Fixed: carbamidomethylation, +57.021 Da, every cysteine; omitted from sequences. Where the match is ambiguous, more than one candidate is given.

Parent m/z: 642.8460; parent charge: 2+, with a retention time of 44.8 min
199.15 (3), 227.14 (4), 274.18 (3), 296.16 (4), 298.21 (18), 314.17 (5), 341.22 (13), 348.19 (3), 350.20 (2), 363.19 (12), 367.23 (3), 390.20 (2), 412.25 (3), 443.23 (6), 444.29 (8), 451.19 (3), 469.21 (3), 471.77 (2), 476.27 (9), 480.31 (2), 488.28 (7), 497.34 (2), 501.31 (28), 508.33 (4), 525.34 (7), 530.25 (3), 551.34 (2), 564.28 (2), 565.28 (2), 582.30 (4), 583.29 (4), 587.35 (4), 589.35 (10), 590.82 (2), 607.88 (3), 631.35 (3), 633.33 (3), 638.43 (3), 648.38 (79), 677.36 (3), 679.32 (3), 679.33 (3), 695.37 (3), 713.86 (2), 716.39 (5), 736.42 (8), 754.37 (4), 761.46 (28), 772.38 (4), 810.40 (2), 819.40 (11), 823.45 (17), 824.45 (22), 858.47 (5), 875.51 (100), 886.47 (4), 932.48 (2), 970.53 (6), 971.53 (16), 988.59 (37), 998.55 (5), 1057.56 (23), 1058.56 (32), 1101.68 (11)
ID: NLSFSFLIDTK 90%
Formula: C60H93N13O18
Theoretical neutral mass: 1283.6762 Da
Intensity explained: 13%
Bonds covered: 7 of 10
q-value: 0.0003
Protein match: TonB-linked outer membrane protein, SusC/RagA family (SAMN02927916_3564, A0ABY0M307)
Residues: 912-922
Precursor neutral mass: 1283.677 Da
Order taken from the database: N1-L2, D9-K11
Peak labels:
199.15 3 none
227.14 4 none
274.18 3 none
296.16 4 none
298.21 18 none
314.17 5 none
341.22 13 none
348.19 3 none
350.20 2 none
363.19 12 y(3)+
367.23 3 none
390.20 2 none
412.25 3 none
443.23 6 none
444.29 8 none
451.19 3 none
469.21 3 none
471.77 2 none
476.27 9 y(4)+
480.31 2 none
488.28 7 none
497.34 2 none
501.31 28 none
508.33 4 none
525.34 7 none
530.25 3 none
551.34 2 none
564.28 2 none
565.28 2 none
582.30 4 none
583.29 4 none
587.35 4 none
589.35 10 y(5)+
590.82 2 none
607.88 3 none
631.35 3 none
633.33 3 none
638.43 3 none
648.38 79 none
677.36 3 none
679.32 3 none
679.33 3 none
695.37 3 none
713.86 2 none
716.39 5 none
736.42 8 y(6)+
754.37 4 none
761.46 28 none
772.38 4 none
810.40 2 none
819.40 11 none
823.45 17 y(7)+
824.45 22 none
858.47 5 none
875.51 100 none
886.47 4 none
932.48 2 none
970.53 6 y(8)+
971.53 16 none
988.59 37 none
998.55 5 none
1057.56 23 y(9)+
1058.56 32 none
1101.68 11 none
Further peaks fit a co-eluting peptide: AILINIFGGIVR (2+, m/z 643.40): 298.21 b(3)+, 444.29 y(4)+, 501.31 y(5)+, 525.34 b(5)+, 638.43 b(6)+, 648.38 y(6)+, 761.46 y(7)+, 875.51 y(8)+, 988.59 y(9)+, 1101.68 y(10)+

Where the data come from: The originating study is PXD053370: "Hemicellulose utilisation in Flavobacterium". Source species: Flavobacterium sp. F52. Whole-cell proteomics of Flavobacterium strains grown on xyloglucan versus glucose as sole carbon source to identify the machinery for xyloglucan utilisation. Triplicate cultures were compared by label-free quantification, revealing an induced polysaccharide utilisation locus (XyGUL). Sample conditions: strain: DSM2064 (UW101); material: whole cells; medium: minimal A medium with xyloglucan. The digest was prepared with trypsin. These spectra were measured on Orbitrap Fusion.